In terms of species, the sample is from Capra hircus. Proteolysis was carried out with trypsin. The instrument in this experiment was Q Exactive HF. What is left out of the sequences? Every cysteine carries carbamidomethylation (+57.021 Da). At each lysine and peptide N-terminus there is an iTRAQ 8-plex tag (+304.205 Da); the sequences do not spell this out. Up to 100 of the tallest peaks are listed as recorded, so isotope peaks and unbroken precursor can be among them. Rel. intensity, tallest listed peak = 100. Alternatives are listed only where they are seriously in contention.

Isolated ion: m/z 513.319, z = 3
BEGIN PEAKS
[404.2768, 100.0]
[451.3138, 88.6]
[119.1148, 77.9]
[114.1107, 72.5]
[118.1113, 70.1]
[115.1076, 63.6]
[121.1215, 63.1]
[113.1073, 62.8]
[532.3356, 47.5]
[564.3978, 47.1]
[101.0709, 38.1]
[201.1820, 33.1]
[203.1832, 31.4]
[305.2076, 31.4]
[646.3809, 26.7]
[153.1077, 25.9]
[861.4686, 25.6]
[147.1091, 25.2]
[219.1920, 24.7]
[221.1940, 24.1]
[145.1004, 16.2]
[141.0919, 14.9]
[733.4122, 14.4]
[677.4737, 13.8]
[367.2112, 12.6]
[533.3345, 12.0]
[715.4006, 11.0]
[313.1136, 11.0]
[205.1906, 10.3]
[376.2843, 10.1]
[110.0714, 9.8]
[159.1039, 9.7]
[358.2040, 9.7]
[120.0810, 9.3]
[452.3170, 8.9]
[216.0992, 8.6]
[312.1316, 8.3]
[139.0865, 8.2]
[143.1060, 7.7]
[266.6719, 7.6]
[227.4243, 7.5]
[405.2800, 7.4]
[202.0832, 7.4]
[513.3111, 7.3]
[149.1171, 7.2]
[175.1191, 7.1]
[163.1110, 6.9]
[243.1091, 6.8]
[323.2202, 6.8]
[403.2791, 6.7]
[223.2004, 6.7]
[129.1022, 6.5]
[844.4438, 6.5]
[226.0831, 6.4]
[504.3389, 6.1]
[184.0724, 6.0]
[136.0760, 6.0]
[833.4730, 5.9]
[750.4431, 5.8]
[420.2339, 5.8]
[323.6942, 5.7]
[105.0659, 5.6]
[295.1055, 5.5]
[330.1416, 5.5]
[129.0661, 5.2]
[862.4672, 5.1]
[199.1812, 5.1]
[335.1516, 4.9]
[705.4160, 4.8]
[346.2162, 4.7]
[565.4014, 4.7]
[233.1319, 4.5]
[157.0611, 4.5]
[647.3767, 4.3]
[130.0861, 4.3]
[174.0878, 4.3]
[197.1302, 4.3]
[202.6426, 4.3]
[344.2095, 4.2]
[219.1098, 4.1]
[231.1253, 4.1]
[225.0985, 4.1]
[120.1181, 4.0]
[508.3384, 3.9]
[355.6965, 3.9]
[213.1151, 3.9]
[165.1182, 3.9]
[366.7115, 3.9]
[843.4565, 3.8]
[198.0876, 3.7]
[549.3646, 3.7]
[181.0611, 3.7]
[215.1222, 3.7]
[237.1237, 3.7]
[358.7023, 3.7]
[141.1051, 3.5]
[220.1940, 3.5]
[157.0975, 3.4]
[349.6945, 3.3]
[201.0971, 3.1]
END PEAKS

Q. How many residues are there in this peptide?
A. Residues: 8.

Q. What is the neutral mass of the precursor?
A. 1536.935 Da = 3 × (m/z − 1.00728).

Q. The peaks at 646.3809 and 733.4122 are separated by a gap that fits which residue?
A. The peaks are 87.0313 apart, matching serine (S) with residue mass 87.0320.

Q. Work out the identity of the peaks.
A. 451.3138 [y1 +K], 564.3978 [y2 +L], 677.4737 [y3 +L], 403.2791 [y4++ +Q], 404.2768 [b1 +V], 532.3356 [b2 +Q], 646.3809 [b3 +N], 733.4122 [b4 +S], 861.4686 [b5 +Q], 715.4006 [b4-H2O], 843.4565 [b5-H2O], 844.4438 [b5-NH3], 376.2843 [a1], 504.3389 [a2], 705.4160 [a4], 833.4730 [a5], 330.1416 [internal QNS], 101.0709 [Q immonium], 113.1073 [reporter], 114.1107 [reporter], 115.1076 [reporter], 118.1113 [reporter], 119.1148 [reporter], 120.1181 [reporter], 121.1215 [reporter], 405.2800 [b1 iso1], 452.3170 [y1 iso1], 533.3345 [b2 iso1], 565.4014 [y2 iso1], 862.4672 [b5 iso1]

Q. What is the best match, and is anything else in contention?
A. VQNSQLLK (0.99)

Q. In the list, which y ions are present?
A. y1, y2, y3 and y4.

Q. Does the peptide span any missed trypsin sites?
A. There are none.